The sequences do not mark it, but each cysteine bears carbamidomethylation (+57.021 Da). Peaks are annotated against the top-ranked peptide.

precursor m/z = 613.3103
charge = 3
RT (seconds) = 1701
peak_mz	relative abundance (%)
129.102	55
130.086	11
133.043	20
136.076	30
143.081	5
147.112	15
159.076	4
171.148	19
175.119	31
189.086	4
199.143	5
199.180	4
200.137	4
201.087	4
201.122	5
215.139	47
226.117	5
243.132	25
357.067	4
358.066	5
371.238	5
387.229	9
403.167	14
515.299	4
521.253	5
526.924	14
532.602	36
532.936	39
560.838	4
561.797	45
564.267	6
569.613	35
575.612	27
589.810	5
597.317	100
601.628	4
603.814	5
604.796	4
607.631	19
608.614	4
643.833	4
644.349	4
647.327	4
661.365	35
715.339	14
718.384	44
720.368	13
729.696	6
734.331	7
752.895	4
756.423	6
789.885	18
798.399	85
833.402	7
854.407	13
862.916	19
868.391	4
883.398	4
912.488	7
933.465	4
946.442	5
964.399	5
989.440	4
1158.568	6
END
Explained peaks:
  133.043 imm. C(cam)
  136.076 imm. Y
  175.119 y1+
  200.137 internal-KA
  215.139 a2+
  243.132 b2+
  371.238 internal-TIR
  387.229 y6++
  403.167 b3+
  532.602 y13+++
  532.936 y13+++ isotope
  561.797 y9++
  575.612 y14+++
  597.317 y10++
  607.631 precursor-NH3+++
  661.365 y11++
  718.384 y12++
  756.423 y6-NH3+
  789.885 y13-NH3++
  798.399 y13++
  854.407 y14-NH3++
  862.916 y14++
ID: LECNKAGYETIRVER (very high)
Formula: C77H128N24O26S
Calculated monoisotopic mass: 1836.9152 Da
Precursor error: -3.3 ppm
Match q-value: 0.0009
Protein: Fascin-like domain-containing protein (100120455, A0A7M7G902)
Order not shown by the fragments: G7-E9, T10-E14

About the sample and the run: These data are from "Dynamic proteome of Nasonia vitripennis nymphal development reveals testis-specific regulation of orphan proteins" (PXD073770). This one is from Nasonia vitripennis. The protease here was trypsin. What were the spectra measured on? Q Exactive HF.